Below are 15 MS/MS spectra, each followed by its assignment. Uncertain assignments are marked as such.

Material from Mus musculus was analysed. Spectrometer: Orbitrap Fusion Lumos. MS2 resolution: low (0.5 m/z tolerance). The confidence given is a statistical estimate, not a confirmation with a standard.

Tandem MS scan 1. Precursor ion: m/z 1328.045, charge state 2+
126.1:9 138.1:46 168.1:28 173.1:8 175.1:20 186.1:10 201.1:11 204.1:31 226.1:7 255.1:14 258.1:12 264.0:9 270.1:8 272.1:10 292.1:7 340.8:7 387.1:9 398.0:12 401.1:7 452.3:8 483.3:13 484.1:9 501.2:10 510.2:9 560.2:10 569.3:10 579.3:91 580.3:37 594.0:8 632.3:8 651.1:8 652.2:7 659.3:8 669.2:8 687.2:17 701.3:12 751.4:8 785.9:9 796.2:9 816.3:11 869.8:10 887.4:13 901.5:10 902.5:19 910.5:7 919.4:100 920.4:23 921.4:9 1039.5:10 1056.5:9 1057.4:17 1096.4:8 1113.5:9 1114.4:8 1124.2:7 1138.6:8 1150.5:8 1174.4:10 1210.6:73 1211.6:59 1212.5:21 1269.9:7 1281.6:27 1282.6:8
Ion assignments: no ion series assigned
Candidates, best first: unidentified

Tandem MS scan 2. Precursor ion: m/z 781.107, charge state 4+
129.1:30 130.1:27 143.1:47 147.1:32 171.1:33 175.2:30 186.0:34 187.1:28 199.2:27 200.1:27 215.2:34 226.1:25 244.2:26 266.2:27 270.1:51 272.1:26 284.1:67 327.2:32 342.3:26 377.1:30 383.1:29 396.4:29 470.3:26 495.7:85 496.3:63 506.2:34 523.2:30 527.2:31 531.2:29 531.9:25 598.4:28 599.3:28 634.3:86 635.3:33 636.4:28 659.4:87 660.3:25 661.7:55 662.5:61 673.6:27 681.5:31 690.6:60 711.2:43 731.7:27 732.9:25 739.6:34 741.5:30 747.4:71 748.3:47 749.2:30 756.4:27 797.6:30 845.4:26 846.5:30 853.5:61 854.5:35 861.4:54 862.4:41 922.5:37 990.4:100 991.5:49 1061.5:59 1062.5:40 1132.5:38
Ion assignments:
147.1	y1
284.1	y2
383.1	y3
598.4	y5
756.4	y7
853.5	y8
739.6	y14(2+)
846.5	y16(2+)
377.1	b3
506.2	b4
634.3	b5
747.4	b6
861.4	b7
990.4	b8
495.7	b8(2+)
1061.5	b9
531.2	b9(2+)
1132.5	b10
659.4	b12(2+)
129.1	y1-H2O
266.2	y2-H2O
922.5	y9-H3PO4
527.2	y15(3+) or y10-H3PO4(2+)
797.6	y16-H3PO4(2+) or y24-H3PO4(3+)
635.3	b5 13C
854.5	y8 13C
991.5	b8 13C
1062.5	b9 13C
Candidates, best first: {"[Gln->pyro-Glu]-QQHEQLNEAAQGILTGPGDMS[Phospho]PSASQVHK": "99%"}
Source protein: Microtubule-actin cross-linking factor 1, isoforms 1/2/3/4 (Macf1, Q9QXZ0) | Residues whose order the peaks leave open: Q1-H3, Q11-G12, L14-T15, G16-S21, S23-A24, S25-Q26

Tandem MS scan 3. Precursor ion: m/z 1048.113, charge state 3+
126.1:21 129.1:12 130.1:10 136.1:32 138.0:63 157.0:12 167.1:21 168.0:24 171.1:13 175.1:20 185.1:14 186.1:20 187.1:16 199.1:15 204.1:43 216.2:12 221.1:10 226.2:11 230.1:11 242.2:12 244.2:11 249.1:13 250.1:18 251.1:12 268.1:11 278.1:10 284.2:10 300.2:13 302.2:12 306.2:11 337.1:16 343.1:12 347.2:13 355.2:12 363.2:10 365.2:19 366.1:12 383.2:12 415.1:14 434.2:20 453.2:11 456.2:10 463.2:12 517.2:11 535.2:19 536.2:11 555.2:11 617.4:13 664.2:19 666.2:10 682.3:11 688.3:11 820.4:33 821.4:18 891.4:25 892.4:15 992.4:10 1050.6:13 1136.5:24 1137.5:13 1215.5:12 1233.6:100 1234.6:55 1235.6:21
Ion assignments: no ion series assigned
Candidates, best first: no peptide assigned

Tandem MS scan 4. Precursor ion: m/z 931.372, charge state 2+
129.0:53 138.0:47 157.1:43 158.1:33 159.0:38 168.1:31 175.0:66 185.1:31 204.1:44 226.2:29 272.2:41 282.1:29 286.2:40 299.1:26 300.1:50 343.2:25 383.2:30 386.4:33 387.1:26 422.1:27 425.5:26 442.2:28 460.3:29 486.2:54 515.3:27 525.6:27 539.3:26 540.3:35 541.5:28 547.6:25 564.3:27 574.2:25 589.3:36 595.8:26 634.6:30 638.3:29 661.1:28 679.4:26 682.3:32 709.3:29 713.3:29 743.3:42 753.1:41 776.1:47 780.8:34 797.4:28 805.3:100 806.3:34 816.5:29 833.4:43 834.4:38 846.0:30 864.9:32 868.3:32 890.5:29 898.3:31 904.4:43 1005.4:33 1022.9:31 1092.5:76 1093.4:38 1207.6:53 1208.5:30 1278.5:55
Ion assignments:
175.0	y1
816.5	y6
595.8	y10(2+)
486.2	b5
157.1	y1-H2O
460.3	y4-H3PO4
589.3	y5-H3PO4
805.3	y7-H3PO4
904.4	y8-H3PO4
1005.4	y9-H3PO4
1092.5	y10-H3PO4
1207.6	y11-H3PO4
1278.5	y12-H3PO4
539.3	b6-H2O
159.0	a2
343.2	a4
806.3	y7-H3PO4 13C
1093.4	y10-H3PO4 13C
1208.5	y11-H3PO4 13C
Candidates, best first: {"VSPSDADSTVSEESS[Phospho]ER": "50%", "VSPSDADSTVSEES[Phospho]SER": "45%"}
Source protein: UPF0606 protein KIAA1549 (Kiaa1549, Q68FD9)

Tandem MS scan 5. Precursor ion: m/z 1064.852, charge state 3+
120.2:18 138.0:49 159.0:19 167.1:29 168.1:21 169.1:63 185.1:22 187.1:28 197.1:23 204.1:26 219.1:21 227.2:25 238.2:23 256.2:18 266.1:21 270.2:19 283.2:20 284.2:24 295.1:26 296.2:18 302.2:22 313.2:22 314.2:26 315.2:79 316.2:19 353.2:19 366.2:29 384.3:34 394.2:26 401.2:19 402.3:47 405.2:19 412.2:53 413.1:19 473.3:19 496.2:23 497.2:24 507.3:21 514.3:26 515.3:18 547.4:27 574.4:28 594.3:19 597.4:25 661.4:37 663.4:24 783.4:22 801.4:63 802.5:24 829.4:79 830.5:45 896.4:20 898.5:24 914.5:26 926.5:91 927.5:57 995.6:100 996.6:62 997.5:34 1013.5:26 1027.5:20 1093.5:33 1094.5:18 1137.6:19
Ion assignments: no ion series assigned
Candidates, best first: unidentified

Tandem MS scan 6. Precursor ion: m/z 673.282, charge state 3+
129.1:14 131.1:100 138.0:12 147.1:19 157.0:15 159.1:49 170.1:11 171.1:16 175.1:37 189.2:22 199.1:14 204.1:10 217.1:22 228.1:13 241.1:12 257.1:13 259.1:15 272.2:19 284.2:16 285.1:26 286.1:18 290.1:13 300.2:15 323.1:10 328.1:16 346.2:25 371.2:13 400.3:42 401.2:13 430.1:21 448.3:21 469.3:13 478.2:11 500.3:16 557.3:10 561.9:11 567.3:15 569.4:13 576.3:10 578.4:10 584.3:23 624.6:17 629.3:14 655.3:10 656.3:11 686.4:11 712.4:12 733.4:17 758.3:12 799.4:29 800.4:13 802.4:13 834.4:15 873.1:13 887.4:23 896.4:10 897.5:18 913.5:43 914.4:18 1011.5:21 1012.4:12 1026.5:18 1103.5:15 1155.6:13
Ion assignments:
175.1	y1
400.3	y3
567.3	y4
284.2	y4(2+)
897.5	y7
1011.5	y8
159.1	b2
469.3	y4-H3PO4
584.3	y5-H3PO4
712.4	y6-H3PO4
799.4	y7-H3PO4
913.5	y8-H3PO4
1026.5	y9-H3PO4
1155.6	y10-H3PO4
578.4	y10-H3PO4(2+)
686.4	y12-H3PO4(2+)
228.1	b3-H2O
1103.5	b11-H2O
131.1	a2
401.2	y3 13C
800.4	y7-H3PO4 13C
914.4	y8-H3PO4 13C
1012.4	y8 13C
Candidates, best first: {"SASSDTSEELNSQDS[Phospho]PKR": "99%"}
Source protein: Na(+)/H(+) exchange regulatory cofactor NHE-RF1 (Nherf1, P70441) | Residues whose order the peaks leave open: S1-A2, S3-L10, S12-D14, P16-K17

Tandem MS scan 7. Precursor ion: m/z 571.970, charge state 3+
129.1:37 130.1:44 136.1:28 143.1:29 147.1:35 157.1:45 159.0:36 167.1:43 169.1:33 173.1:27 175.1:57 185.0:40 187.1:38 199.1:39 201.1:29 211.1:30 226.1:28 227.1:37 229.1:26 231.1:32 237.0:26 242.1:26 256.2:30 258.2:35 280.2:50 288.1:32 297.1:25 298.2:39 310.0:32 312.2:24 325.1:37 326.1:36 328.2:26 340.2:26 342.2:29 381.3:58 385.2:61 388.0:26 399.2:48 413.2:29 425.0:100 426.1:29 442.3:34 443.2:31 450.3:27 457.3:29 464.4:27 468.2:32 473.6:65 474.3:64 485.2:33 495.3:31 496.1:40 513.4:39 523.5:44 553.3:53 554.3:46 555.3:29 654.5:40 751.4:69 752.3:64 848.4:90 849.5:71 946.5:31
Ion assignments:
175.1	y1
288.1	y2
385.2	y3
752.3	y6
946.5	y8
473.6	y8(2+)
143.1	b2
256.2	b3
553.3	b6
157.1	y1-H2O
751.4	y7-H3PO4
Candidates, best first: {"AALPSLTNPPSLS[Phospho]PIR": "95%", "AALPSLTNPPS[Phospho]LSPIR": "5%"}
Source protein: Huntingtin (Htt, P42859) | Residues whose order the peaks leave open: P4-L6, T7-N8, S11-S13

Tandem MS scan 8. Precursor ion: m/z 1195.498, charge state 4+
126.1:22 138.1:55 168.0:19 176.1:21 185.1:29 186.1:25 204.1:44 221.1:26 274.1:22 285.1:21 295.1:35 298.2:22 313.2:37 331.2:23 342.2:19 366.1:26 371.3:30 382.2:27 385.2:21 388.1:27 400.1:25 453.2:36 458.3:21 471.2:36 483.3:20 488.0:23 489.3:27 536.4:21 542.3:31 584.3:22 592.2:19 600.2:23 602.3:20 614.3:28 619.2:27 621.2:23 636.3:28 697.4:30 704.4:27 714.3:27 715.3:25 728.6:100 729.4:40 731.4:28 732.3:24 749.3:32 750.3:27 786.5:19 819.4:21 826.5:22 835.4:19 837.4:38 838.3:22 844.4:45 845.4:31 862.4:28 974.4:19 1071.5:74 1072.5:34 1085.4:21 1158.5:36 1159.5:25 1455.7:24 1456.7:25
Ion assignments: no ion series assigned
Candidates, best first: no reliable match

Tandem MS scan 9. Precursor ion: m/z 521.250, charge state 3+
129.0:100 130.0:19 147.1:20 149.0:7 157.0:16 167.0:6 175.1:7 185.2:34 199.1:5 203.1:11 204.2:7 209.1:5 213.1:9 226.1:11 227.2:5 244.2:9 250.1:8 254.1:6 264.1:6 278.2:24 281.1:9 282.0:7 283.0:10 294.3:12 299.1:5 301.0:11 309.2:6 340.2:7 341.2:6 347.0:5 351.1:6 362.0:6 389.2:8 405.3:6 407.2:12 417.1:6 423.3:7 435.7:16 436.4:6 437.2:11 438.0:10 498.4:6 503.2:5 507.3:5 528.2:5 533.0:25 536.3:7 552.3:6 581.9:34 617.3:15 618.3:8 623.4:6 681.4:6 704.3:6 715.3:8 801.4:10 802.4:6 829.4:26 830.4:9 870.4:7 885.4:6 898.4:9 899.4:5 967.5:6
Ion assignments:
147.1	y1
278.2	y2
407.2	y3
617.3	y5
309.2	y5(2+)
704.3	y6
801.4	y7
581.9	y10(2+)
157.0	b2
389.2	y3-H2O
870.4	y8-H3PO4
435.7	y8-H3PO4(2+)
967.5	y9-H3PO4
254.1	b3-H2O
244.2	a3
129.0	a2 or y1-H2O
533.0	y10-H3PO4(2+) or y9(2+)
618.3	y5 13C
802.4	y7 13C
Candidates, best first: {"GVDKPPS[Phospho]PSPIEMK": "85%", "GVDKPPSPS[Phospho]PIEMK": "15%"}
Source protein: BCL11 transcription factor A (Bcl11a, Q9QYE3) | Residues whose order the peaks leave open: G1-V2, D3-K4, P5-S7, P10-I11

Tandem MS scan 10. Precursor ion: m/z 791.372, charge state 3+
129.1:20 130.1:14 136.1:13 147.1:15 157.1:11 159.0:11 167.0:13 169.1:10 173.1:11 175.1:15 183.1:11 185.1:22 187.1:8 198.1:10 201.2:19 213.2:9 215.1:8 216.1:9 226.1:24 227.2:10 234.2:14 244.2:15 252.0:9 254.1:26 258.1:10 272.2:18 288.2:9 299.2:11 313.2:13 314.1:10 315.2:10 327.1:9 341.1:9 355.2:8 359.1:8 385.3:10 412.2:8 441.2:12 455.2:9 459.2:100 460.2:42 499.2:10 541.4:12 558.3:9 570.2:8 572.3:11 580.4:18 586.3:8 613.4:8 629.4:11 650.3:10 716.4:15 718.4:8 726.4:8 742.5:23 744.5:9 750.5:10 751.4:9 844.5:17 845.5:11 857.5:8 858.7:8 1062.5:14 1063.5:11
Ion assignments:
147.1	y1
234.2	y2
459.2	y4
572.3	y5
629.4	y6
716.4	y7
844.5	y9
201.2	b2
272.2	b3
129.1	y1-H2O
216.1	y2-H2O
183.1	b2-H2O
254.1	b3-H2O
412.2	b5-H3PO4
499.2	b6-H3PO4
570.2	b7-H3PO4
857.5	b10-H3PO4
173.1	a2
244.2	a3
315.2	a4 or y6(2+)
460.2	y4 13C
845.5	y9 13C
Candidates, best first: {"LSAAS[Phospho]SASSLASAGSAEGASGIPQSK": "35%", "LSAASS[Phospho]ASSLASAGSAEGASGIPQSK": "30%", "LSAASSASSLASAGS[Phospho]AEGASGIPQSK": "10%", "LSAASSAS[Phospho]SLASAGSAEGASGIPQSK": "10%"}
Source protein: ABI gene family member 3 (Abi3, Q8BYZ1)

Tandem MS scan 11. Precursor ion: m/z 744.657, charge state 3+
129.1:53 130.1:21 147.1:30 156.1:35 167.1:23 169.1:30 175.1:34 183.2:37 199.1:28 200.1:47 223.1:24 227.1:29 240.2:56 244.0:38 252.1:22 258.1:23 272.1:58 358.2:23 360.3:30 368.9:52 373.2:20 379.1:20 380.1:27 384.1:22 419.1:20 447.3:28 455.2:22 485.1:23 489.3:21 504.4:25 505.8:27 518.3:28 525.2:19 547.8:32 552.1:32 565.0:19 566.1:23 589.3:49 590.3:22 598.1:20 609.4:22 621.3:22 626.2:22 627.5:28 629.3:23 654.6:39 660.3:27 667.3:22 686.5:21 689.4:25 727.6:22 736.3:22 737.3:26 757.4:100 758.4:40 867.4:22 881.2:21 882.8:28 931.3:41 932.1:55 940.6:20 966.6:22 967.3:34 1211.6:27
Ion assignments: no ion series assigned
Candidates, best first: unassigned

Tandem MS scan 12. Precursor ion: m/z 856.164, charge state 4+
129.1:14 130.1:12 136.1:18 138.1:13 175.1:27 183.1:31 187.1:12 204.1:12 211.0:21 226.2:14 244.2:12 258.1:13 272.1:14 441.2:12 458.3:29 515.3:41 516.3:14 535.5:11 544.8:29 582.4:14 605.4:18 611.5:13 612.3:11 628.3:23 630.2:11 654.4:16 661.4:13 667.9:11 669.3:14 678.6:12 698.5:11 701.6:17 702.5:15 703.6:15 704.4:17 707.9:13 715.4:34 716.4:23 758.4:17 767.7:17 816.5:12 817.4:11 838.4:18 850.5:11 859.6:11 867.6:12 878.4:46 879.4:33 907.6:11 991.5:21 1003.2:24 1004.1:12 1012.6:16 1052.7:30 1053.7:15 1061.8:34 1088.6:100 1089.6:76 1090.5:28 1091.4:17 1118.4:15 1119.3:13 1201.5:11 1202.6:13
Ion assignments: no ion series assigned
Candidates, best first: unidentified

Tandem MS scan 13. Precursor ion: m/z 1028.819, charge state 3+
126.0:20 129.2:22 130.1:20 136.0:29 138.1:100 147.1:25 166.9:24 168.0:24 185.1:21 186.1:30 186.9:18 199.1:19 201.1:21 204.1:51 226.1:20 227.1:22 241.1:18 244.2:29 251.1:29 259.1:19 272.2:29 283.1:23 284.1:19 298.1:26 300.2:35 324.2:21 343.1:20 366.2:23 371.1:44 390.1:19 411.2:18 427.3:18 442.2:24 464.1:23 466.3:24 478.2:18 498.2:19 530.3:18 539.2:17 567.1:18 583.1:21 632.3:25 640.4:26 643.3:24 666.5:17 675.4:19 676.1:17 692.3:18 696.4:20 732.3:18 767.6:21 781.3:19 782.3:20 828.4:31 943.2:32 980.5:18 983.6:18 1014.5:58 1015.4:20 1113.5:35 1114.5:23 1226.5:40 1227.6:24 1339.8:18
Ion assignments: no ion series assigned
Candidates, best first: no peptide assigned

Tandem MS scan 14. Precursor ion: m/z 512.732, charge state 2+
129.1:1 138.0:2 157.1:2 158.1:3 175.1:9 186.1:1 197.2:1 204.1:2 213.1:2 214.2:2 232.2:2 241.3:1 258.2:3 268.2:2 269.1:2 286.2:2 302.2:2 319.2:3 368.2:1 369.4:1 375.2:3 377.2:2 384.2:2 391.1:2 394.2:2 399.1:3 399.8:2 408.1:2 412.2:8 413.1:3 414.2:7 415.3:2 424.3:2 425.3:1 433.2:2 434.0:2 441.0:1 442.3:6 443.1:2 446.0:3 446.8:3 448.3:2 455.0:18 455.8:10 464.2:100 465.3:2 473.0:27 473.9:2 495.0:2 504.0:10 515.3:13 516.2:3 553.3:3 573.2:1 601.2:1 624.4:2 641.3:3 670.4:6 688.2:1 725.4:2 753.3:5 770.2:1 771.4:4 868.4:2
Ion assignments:
175.1	y1
319.2	y3
515.3	y5
448.3	y8(2+)
158.1	y1-NH3
641.3	y7-H3PO4
269.1	b2-NH3
412.2	b4-H3PO4
464.2	parent-H3PO4(2+)
504.0	parent-H2O(2+)
413.1	b4-H3PO4 13C
516.2	y5 13C
Candidates, best first: {"ERGS[Phospho]PVSGR": "99%"}
Source protein: Brefeldin A-inhibited guanine nucleotide-exchange protein 2 (Arfgef2, A2A5R2) | Residues whose order the peaks leave open: R2-S4, P5-V6, S7-G8

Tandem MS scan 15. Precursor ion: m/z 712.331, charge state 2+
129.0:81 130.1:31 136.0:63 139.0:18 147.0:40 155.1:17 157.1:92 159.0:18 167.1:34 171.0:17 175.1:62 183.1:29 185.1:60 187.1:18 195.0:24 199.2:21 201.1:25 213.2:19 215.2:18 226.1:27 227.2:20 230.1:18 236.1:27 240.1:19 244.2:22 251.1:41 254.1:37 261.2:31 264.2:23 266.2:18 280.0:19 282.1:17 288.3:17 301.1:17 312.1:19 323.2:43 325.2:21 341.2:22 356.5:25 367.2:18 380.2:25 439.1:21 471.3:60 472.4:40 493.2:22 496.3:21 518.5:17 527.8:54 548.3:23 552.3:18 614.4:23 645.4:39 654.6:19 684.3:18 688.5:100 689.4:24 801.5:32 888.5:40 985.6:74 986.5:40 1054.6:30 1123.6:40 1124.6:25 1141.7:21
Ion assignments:
175.1	y1
688.5	y6
801.5	y7
888.5	y8
985.6	y9
185.1	b2
439.1	b4
614.4	y5-NH3
1054.6	y10-H3PO4
1141.7	y11-H3PO4
167.1	b2-H2O
254.1	b3-H2O
341.2	b4-H3PO4
157.1	a2
244.2	a3
689.4	y6 13C
986.5	y9 13C
Candidates, best first: {"SPSS[Phospho]PSLGSLQQR": "80%", "SPS[Phospho]SPSLGSLQQR": "15%", "S[Phospho]PSSPSLGSLQQR": "5%"}
Source protein: CAP-Gly domain-containing linker protein 3 (Clip3, B9EHT4)